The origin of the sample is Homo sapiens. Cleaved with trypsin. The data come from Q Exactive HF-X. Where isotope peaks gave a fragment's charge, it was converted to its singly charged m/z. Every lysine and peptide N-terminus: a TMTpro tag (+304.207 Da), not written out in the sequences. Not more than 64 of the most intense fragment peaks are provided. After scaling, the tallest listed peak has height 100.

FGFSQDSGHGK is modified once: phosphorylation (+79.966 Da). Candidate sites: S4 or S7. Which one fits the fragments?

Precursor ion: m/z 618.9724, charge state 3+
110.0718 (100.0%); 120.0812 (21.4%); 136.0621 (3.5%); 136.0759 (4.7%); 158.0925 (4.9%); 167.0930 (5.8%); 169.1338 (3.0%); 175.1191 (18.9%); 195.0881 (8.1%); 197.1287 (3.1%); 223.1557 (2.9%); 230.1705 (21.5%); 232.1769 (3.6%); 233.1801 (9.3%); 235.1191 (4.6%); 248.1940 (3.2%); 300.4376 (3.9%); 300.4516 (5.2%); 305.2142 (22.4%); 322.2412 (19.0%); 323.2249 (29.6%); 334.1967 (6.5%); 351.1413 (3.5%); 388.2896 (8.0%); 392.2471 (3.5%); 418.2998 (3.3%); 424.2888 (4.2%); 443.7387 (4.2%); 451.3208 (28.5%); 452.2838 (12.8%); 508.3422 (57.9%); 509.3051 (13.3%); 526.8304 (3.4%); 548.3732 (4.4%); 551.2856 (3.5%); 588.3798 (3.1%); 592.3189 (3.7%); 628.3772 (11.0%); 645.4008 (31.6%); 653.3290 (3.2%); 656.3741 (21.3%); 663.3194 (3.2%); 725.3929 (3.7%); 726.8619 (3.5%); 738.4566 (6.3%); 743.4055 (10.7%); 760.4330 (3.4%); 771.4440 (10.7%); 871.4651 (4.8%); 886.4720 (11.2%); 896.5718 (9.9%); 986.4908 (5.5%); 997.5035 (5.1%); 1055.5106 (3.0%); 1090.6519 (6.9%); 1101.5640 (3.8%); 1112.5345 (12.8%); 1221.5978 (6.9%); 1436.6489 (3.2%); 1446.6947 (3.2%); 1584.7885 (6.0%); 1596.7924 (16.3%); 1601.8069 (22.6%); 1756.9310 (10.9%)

Site assignment: S7 (FGFSQDS[Phospho]GHGK). S7 accounts for b4 at 743.4055, b5 at 871.4651 and b6 at 986.4908, which S4 cannot do.

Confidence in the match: 0.99
Matched peaks:
y1	451.3208
y2	508.3422
y3	645.4008
b1	452.2838
b2	509.3051
b3	656.3741
b4	743.4055
b5	871.4651
b6	986.4908
y5-98	771.4440
y6-98	886.4720
y6-98^2+	443.7387
y8-98	1101.5640
y8-98^2+	551.2856
y10-98^2+	653.3290
b4-18	725.3929
b7-98	1055.5106
b8-98	1112.5345
a1	424.2888
a3	628.3772
int(GH-28)	167.0930
int(GH)	195.0881
H immonium	110.0718
F immonium	120.0812
intact tag	305.2142